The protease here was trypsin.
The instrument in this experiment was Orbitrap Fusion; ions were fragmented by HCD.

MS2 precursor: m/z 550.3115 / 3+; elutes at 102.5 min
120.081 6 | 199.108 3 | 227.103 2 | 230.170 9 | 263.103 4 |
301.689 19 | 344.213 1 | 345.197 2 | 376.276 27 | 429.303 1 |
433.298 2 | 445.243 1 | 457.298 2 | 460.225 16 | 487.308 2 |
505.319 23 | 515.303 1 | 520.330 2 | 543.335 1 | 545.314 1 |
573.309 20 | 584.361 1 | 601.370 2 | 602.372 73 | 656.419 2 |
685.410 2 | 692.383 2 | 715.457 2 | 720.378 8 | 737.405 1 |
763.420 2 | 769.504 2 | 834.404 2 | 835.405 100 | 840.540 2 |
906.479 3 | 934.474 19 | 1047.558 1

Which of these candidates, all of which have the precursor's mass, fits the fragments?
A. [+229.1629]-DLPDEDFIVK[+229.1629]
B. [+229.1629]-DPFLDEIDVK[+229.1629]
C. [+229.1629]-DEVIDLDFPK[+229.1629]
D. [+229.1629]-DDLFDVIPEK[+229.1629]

Pick D, [+229.1629]-DDLFDVIPEK[+229.1629]. Count the b and y ions that match: 2 for A, 2 for B, 3 for C and 12 for D.

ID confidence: high
Labelled peaks: imm(F) = 120.081, internal PE-CO = 199.108, internal PE = 227.103, tag ion = 230.170, internal FD = 263.103, y3^2 = 301.689, b1 = 345.197, y1 = 376.276, b2 = 460.225, y2-H2O = 487.308, y2 = 505.319, a3 = 545.314, b3 = 573.309, y3-H2O = 584.361, y3 = 602.372, a4 = 692.383, y4 = 715.457, b4 = 720.378, b5 = 835.405, a6 = 906.479, b6 = 934.474, b7 = 1047.558